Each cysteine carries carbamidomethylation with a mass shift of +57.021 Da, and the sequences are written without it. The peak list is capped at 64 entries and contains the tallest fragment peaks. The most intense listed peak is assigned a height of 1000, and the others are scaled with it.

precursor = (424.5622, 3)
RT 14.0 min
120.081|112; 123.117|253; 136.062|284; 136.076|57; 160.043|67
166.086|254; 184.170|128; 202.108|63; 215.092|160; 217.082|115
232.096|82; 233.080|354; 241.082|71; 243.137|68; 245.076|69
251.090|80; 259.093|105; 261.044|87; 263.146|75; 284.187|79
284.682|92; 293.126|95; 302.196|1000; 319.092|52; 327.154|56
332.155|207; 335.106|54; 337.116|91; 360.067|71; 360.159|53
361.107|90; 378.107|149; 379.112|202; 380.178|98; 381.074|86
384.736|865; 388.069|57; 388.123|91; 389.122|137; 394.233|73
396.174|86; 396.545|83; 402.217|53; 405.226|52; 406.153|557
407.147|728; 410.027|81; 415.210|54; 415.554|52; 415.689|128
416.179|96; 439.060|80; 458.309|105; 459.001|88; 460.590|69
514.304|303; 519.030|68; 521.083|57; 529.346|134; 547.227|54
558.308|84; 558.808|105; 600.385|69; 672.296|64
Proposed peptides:
1. DEAREAAAVRAL 0.90
PTMs: none; Elemental formula: C52H90N18O19; Calculated mass: 1270.6630 Da; Error: +1.4 ppm; Explained intensity: 9%
Peak identities:
a2: 217.082
b2: 245.076
y4: 458.309
y10 2+: 514.304
y5: 529.346
y6: 600.385
b6: 672.296

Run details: Sample organism: Homo sapiens. Protease treatment was omitted before the peptides were measured. Fragmentation was carried out by HCD.